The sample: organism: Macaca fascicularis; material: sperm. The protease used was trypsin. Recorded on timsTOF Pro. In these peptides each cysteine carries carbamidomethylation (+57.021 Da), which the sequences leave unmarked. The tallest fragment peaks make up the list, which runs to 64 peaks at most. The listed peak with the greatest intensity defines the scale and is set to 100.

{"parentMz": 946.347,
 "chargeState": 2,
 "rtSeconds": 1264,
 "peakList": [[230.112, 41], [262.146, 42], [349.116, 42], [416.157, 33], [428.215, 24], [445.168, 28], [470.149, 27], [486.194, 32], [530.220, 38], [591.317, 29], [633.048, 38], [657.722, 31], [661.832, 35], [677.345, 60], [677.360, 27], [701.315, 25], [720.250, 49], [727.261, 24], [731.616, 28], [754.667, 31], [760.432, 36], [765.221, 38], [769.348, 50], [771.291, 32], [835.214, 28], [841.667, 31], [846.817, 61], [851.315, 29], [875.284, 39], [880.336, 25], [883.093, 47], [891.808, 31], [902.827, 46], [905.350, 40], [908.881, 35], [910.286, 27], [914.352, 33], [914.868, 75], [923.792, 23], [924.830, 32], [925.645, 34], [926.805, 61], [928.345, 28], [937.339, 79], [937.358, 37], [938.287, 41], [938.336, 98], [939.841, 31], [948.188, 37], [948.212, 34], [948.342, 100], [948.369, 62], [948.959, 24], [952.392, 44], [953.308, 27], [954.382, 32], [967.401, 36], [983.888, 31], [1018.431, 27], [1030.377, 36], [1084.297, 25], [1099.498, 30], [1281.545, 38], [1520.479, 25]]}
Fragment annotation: 262.146 is y2+ +SR | 677.360 is y6+ | 1281.545 is y10+ | 349.116 is b3+ +SNM(+15.99) | 937.358 is p-H2O++
Likeliest peptide: SNM(+15.99)M(+15.99)DWECESTNISR
Probability: 90%
Mods: oxidation on M3 and oxidation on M4
Theoretical neutral mass: 1890.7182 Da
Explained intensity: 8%
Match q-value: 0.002
Neutral mass: 1890.679 Da
Residues the ladder does not order: S1-M3, M4-D5, W6-E9, S10-I13, S14-R15